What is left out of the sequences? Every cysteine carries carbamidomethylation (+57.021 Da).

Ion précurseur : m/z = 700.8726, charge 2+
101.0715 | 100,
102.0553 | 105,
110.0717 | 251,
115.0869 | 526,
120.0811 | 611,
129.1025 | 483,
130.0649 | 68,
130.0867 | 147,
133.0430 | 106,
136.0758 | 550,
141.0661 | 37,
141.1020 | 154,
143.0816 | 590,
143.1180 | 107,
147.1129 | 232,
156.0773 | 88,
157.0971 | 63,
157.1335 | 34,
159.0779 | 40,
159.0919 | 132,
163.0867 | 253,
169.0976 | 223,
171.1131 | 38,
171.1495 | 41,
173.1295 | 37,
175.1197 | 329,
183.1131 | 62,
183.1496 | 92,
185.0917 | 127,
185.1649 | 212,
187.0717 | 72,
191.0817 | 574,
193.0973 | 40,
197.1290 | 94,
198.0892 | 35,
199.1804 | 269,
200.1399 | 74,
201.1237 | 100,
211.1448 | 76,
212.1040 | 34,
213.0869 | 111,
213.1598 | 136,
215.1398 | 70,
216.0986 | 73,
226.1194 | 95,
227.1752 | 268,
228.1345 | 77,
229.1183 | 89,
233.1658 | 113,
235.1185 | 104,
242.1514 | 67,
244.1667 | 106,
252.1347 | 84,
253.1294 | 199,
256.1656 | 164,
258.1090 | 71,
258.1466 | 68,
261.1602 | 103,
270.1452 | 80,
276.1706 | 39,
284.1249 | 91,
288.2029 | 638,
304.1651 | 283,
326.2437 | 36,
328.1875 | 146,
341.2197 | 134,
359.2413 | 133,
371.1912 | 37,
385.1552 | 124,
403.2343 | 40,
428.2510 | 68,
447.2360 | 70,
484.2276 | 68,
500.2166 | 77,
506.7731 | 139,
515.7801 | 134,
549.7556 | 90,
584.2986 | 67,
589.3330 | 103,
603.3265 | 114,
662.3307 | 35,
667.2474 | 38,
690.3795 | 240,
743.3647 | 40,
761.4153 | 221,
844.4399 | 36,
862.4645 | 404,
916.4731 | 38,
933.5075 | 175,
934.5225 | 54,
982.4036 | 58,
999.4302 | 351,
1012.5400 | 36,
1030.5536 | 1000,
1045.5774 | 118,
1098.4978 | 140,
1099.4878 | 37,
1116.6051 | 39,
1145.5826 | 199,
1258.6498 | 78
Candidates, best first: {"(carb)-VIDPATATSVDLR": "99%"}
Chemical formula: C59H101N17O22
Mass error: -0.0 ppm
Bonds covered: 11 of 12
Neutral mass: 1399.731 Da
Peak annotations: y10 1030.5536 | y2 288.2029 | b1 143.0816 | a1 115.0869 | y8 862.4645 | y1 175.1197 | y6 690.3795 | y7 761.4153 | y11 1145.5826 | y9 933.5075 | b2 256.1656 | VDL internal 328.1875 | y10-18^2 506.7731 | y10^2 515.7801 | y5 589.3330 | DPA internal 284.1249 | PAT-18 internal 252.1347 | PAT internal 270.1452 | y3 403.2343 | y9-17 916.4731 | b3 371.1912 | y10-18 1012.5400

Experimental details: Source species: Homo sapiens. Sample details: material: liver tissue; method: LC-MS/MS, Q Exactive HF. The protease here was trypsin. Fragment ions were generated by HCD.